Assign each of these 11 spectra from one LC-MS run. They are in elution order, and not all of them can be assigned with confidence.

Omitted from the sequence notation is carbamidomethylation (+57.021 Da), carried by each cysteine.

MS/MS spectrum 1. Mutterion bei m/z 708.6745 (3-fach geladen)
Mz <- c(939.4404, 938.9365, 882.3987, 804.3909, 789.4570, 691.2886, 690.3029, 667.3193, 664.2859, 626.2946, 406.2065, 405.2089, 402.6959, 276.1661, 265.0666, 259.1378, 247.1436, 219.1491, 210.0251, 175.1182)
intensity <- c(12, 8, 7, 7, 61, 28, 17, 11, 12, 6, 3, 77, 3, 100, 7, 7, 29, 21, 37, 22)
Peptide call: VFLCEKDDLAQHTSSASSK at M+1, probability 60%
Neutral mass: 2123.002 Da (M+1 peak)
Peak annotations:
- 219.1491: a2
- 247.1436: b2
- 402.6959: y8^2
- 626.2946: y17^3
- 667.3193: y7
- 804.3909: y8
- 882.3987: y16^2
- 938.9365: y17^2
- 939.4404: y17^2 isotope

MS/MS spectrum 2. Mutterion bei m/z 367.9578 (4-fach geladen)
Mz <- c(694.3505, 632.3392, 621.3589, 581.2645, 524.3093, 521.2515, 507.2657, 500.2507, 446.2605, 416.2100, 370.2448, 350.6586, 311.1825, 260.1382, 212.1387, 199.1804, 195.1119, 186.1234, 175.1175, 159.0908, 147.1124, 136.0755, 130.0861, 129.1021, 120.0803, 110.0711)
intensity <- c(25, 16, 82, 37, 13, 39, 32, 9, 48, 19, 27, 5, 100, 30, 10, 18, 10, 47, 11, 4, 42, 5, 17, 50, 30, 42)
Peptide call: KLQVPAHLGYGER at M+1, probability 99%
Bonds covered: 6 of 12
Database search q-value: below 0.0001
Neutral mass: 1467.802 Da (M+1 peak)
Residues the ladder does not order: K1-Q3, P5-A6, G9-E12
Peak annotations:
- 110.0711: imm H
- 136.0755: imm Y
- 175.1175: y1
- 370.2448: b3
- 416.2100: y7^2
- 500.2507: y9^2
- 581.2645: y5
- 694.3505: y6

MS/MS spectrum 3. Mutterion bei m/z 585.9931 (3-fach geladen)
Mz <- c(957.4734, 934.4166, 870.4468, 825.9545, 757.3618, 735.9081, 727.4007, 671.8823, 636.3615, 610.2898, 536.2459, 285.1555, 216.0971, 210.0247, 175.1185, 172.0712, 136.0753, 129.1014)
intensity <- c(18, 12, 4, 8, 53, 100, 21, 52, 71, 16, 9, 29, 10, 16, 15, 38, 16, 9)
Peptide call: NGIQAPYTIRPGQAIR at M+1, probability 90%
Bonds covered: 5 of 15
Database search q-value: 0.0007
Neutral mass: 1754.957 Da (M+1 peak)
Residues the ladder does not order: N1-G2, P6-I15
Peak annotations:
- 136.0753: imm Y
- 172.0712: b2
- 175.1185: y1
- 285.1555: b3
- 636.3615: y11^2
- 671.8823: y12^2
- 727.4007: y13-NH3^2
- 735.9081: y13^2

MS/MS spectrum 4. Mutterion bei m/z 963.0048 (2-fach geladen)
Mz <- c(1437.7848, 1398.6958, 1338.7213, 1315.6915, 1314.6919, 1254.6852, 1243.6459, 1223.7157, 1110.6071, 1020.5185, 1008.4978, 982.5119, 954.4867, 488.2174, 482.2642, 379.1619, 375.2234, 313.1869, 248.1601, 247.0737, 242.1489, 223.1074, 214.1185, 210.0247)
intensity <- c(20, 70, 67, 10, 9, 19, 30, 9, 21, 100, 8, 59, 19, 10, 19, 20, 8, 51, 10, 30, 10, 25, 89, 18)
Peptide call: N(deam)MIQVDLKGTTLQYATK, probability 95%
Precursor error: -1.3 ppm
Bonds covered: 9 of 16
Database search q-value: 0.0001
Neutral mass: 1923.995 Da
Residues the ladder does not order: N1-M2, I3-Q4, G9-L12, Y14-A15, T16-K17
Peak annotations:
- 247.0737: b2
- 248.1601: y2
- 482.2642: y4
- 488.2174: b4
- 954.4867: parent-NH3^2
- 982.5119: y9
- 1110.6071: y10
- 1223.7157: y11
- 1315.6915: b12
- 1338.7213: y12
- 1437.7848: y13

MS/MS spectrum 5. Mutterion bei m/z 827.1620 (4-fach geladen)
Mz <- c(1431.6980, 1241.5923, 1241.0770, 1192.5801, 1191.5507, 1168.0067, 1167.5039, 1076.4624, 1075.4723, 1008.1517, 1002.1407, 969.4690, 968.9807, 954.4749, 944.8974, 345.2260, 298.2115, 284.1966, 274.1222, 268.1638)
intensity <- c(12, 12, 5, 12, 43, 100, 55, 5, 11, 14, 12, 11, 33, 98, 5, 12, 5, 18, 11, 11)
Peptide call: AVLCPGLLVSFEDKASGEKVEWHYEDGLR at M+1, probability 40%; alternatively AVLCPGLLVSFEDKGTGEKVEWHYEDGLR at M+1, probability 15%
Different peptides fit this precursor.
Neutral mass: 3304.619 Da (M+1 peak)
Peak annotations under the best match:
- 268.1638: internal PGL
- 284.1966: b3
- 345.2260: y3
- 954.4749: y25^3
- 1191.5507: y20^2
- 1241.0770: y21^2
- 1431.6980: y11

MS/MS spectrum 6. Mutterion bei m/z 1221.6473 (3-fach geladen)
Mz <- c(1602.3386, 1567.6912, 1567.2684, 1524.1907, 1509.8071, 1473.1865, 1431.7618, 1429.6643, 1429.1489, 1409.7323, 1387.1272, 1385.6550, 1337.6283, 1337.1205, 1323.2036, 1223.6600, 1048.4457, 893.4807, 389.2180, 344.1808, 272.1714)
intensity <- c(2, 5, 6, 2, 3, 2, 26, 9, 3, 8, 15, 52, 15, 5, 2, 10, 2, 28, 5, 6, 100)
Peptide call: QLFAGQSLTAAEPLIEPHVEVPEAAAVPAAAPVDPR at M+1, probability 60%
Neutral mass: 3661.920 Da (M+1 peak)
Peak annotations:
- 272.1714: y2
- 389.2180: b3
- 893.4807: y9
- 1323.2036: y26^2
- 1409.7323: b14-H2O
- 1431.7618: y15

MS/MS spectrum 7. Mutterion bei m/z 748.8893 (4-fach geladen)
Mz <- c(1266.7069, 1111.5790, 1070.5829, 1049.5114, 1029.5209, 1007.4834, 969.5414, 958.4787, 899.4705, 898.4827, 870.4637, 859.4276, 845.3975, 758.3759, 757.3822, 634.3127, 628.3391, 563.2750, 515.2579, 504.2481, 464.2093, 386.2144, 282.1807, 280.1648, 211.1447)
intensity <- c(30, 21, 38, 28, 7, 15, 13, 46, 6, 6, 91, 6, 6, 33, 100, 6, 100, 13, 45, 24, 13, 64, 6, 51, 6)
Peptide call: KCGM(ox)TRIFTEEGVSIPVTVIEIEPNR at M+1, probability 90%
Bonds covered: 8 of 25
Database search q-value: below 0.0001
Neutral mass: 2991.528 Da (M+1 peak)
Residues the ladder does not order: K1-I15, P16-V17, P24-R26
Peak annotations:
- 211.1447: internal IP
- 386.2144: y3
- 515.2579: y4
- 628.3391: y5
- 757.3822: y6
- 870.4637: y7
- 969.5414: y8
- 1070.5829: y9
- 1266.7069: y11

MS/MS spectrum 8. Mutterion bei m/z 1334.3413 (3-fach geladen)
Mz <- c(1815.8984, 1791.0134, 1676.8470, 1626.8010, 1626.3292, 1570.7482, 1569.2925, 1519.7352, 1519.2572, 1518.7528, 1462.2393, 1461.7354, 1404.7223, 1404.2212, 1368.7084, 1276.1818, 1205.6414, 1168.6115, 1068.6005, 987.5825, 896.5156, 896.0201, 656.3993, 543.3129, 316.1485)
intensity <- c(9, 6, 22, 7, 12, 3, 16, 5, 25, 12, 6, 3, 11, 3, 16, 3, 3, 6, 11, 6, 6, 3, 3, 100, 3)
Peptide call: AVSIDYTLTN(deam)DAGETIDSSAGGAPLVYLHGAGNIIPGLEK, probability 65%
Neutral mass: 4000.002 Da
Peak annotations:
- 316.1485: internal SID
- 543.3129: y5
- 656.3993: y6
- 896.0201: y17^2
- 1068.6005: y11
- 1168.6115: y24^2
- 1205.6414: y12
- 1368.7084: y28^2
- 1404.2212: y29^2
- 1461.7354: y30^2
- 1462.2393: y30^2 isotope
- 1519.2572: y31^2
- 1626.3292: y33^2
- 1676.8470: y34^2
- 1791.0134: y17
- 1815.8984: y36^2

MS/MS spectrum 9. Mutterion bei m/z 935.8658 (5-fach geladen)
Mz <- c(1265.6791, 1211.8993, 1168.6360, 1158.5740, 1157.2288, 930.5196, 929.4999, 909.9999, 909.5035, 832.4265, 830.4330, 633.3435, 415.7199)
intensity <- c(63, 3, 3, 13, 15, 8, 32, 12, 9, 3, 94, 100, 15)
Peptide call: IIKNNQIVDETWHLLPKETSFDELTNCDDYIVPLQMWR at M+1, probability 50%
Neutral mass: 4674.293 Da (M+1 peak)
Peak annotations:
- 415.7199: y6^2
- 830.4330: y6
- 909.5035: b15^2
- 909.9999: b15^2 isotope
- 929.4999: y7
- 1157.2288: b29^3

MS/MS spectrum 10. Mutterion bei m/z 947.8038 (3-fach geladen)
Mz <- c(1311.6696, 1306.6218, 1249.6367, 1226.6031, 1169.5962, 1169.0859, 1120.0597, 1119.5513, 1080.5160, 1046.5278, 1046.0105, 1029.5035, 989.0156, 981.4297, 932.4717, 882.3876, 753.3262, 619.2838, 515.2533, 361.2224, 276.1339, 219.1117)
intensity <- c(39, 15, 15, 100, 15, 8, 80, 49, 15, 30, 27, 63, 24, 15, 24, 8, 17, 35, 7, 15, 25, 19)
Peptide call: FAGIDVFDIEVESESPQ(deam)AFIDTVRR, probability 40%
Neutral mass: 2840.390 Da
Peak annotations:
- 219.1117: b2
- 276.1339: b3
- 932.4717: y16^2
- 989.0156: y17^2
- 1046.5278: y18^2
- 1120.0597: y19^2
- 1169.5962: y20^2

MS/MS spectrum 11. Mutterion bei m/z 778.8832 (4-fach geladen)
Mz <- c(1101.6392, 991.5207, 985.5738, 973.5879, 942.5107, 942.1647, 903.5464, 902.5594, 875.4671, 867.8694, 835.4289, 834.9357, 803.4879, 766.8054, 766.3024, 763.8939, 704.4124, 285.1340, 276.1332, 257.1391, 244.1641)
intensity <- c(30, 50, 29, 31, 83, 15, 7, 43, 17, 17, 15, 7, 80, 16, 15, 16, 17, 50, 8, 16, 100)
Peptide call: DAGDDSEQTRCDLSLAFQQAVVETLTIK at M+2, probability 60%
Neutral mass: 3111.504 Da (M+2 peak)
Peak annotations:
- 704.4124: y6
- 766.8054: b14-H2O^2
- 803.4879: y7
- 867.8694: b16^2
- 902.5594: y8
- 973.5879: y9
- 1101.6392: y10

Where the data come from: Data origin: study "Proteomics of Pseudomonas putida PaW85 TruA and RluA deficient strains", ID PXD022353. Species sampled: Pseudomonas putida KT2440. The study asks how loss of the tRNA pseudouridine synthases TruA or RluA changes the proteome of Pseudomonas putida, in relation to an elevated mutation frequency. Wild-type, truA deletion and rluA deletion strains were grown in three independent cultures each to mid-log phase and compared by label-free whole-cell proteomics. Recorded for this sample: strain: PaW85 (KT2440 isogenic); material: whole cells; genotype: wild type; medium: M9 glucose + casamino acids; time: mid-log phase. Digestion: trypsin. Mass spectrometer: LTQ Orbitrap XL.